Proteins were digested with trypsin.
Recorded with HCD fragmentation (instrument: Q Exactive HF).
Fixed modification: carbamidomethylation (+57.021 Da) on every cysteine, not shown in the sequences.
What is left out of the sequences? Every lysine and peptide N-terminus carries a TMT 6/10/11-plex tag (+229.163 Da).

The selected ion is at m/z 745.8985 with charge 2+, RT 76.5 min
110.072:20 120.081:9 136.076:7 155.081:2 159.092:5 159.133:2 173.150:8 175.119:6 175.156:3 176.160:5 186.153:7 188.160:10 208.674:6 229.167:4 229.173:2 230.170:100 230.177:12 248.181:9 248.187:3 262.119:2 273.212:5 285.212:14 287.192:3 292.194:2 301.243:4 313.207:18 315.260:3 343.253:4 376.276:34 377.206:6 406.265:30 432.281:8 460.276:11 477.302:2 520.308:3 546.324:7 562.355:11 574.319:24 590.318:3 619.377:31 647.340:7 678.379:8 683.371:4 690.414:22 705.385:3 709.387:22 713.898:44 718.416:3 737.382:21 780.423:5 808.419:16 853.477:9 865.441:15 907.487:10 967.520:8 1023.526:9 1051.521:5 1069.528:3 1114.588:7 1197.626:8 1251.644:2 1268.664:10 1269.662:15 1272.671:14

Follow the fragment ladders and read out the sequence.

The precursor ion (m/z 745.8985, charge 2+) has a neutral mass of 1489.782 Da.

y ladder (C-terminus first), start = water + proton (19.018):
y1 376.276: +357.258 = K(+229.16)
y2 562.355: +186.079 = W
y3 619.377: +57.022 = G
y4 690.414: +71.037 = A
y5 853.477: +163.063 = Y
y6 967.520: +114.043 = N
y7 1114.588: +147.068 = F
From the end of the y ladder to the whole peptide (MH+): 376.20 = M(+15.99) with the terminal +229.16

It matches M(ox)FNYAGWK, which is 1489.779 Da by calculation.

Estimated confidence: almost certain, 99%
Identified fragments: cleaved tag 230.17, precursor-CH4SO++ 713.90, y1 376.28, y3 619.38, b3-CH4SO 574.32, y4 690.41, precursor-NH3++ 737.38, b5-CH4SO 808.42, b6-CH4SO 865.44, y2 562.36, b2-CH4SO 460.28, y5 853.48, imm F 120.08, y6 967.52, y7 1114.59, imm Y 136.08, b1 377.21, imm W 159.09, b7-CH4SO 1051.52